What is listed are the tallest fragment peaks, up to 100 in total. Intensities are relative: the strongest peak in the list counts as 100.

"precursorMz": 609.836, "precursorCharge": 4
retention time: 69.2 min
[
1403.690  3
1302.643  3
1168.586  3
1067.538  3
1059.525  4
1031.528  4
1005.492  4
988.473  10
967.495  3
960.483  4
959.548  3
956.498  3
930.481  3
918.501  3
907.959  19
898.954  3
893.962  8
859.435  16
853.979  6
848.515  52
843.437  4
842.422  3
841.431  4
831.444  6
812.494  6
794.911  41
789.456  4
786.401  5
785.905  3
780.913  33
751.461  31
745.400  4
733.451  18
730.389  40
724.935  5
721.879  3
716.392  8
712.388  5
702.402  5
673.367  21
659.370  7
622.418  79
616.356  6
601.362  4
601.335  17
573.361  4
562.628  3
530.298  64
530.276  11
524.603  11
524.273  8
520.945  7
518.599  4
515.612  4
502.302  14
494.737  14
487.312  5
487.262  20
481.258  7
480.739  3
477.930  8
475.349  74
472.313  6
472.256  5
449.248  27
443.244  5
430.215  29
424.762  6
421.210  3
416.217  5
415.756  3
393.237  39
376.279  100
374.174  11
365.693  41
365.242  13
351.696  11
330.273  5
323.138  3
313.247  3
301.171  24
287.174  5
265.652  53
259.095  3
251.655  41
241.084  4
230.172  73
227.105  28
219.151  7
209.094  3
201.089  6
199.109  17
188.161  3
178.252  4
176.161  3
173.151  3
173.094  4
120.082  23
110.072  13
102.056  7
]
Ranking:
- (tmt)-YHAEEEK(tmt)NEPEFVK(tmt) (confidence 0.99)
Molecular formula: C102[13C]12H173N22[15N]3O33
Theoretical neutral mass: 2435.2941 Da
Bonds covered: 13 of 13
From protein: Phosphoglycerate kinase (pgk, B8FXW2)
Residues: 121-134
Organism: Desulfitobacterium hafniense
Order not fixed by the main ion series: none
Peaks accounted for:
376.279,y1
622.418,y3
475.349,y2
230.172,tag ion
530.298,b2
265.652,b2^2+
848.515,y5
365.693,b4^2+
794.911,b9^2+
730.389,b8^2+
393.237,b1
751.461,y4
430.215,b5^2+
227.105,EP internal
449.248,b7^3+
301.171,b3^2+
120.082,immonium F
673.367,b7^2+
487.262,b8^3+
907.959,b11^2+
733.451,y4-18
601.335,b3
199.109,EP-28 internal
502.302,a2
494.737,b6^2+
110.072,immonium H
365.242,a1
530.276,b9^3+
374.174,PEF internal
988.473,b6
102.056,immonium E
616.356,EEK(tmt) internal
472.313,K(tmt)N internal
853.979,y10^2+
201.089,AE internal
424.762,y5^2+
724.935,y8^2+
487.312,EK(tmt) internal
786.401,b9-17^2+
843.437,b10^2+
241.084,EE-18 internal
173.094,AE-28 internal
789.456,y9^2+
745.400,EEEK(tmt) internal
562.628,b10^3+
898.954,b11-18^2+
785.905,b9-18^2+
918.501,y11^2+
421.210,b5-18^2+
259.095,EE internal
959.548,y6-18
209.094,EP-18 internal
721.879,b8-17^2+
415.756,y5-18^2+

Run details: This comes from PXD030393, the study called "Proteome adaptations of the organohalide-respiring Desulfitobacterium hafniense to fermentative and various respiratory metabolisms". Sample organism: Desulfitobacterium hafniense DCB-2. Recorded for this sample: strain: DCB-2; material: cells; extract: OFF-Gel peptide fraction; fraction: 03. Proteins were cut into peptides with trypsin. Fragment spectra were generated by HCD and measured on Orbitrap Fusion Lumos.